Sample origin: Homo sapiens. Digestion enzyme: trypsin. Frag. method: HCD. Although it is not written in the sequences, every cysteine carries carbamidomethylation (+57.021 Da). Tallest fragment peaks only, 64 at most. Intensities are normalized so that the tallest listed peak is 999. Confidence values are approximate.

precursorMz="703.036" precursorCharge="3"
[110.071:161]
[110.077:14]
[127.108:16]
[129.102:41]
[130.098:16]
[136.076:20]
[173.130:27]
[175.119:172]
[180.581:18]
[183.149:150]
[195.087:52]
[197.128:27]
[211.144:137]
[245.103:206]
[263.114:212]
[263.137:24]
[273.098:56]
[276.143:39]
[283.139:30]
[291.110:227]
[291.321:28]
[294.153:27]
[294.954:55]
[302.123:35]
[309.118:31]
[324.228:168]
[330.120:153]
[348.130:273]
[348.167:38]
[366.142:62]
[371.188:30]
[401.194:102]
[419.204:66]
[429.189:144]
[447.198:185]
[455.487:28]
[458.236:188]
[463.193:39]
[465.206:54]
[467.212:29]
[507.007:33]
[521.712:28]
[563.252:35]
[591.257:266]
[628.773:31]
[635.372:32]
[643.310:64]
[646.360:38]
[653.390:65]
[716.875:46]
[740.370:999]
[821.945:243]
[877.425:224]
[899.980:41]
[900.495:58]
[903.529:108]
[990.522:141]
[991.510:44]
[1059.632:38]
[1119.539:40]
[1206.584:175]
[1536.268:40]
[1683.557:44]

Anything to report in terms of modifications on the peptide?
Yes, it has acetylation on the N-terminus.

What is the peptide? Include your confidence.
[+42.0106]-EHGVPILISEIHPGQPADR
P(correct): 99%

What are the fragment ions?
  175.12 y1
  458.24 y4
  643.31 y6
  740.37 y7
  877.43 y8
  990.52 y9
  1119.54 y10
  1206.58 y11
  716.88 y13++
  821.95 y15++
  899.98 y17++
  309.12 b2
  366.14 b3
  465.21 b4
  291.11 b2-H2O
  348.13 b3-H2O
  447.20 b4-H2O
  183.15 int PI-CO
  195.09 int HG
  197.13 int VP
  211.14 int PI
  283.14 int PGQ
  294.15 int HGV
  324.23 int PIL
  110.07 Imm-H

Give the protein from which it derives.
Golgi-associated PDZ and coiled-coil motif-containing protein (GOPC, Q9HD26), residues 308 to 326.

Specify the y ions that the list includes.
y1, y4, y6, y7, y8, y9, y10, y11, y13, y15 and y17.

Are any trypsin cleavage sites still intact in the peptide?
No missed sites.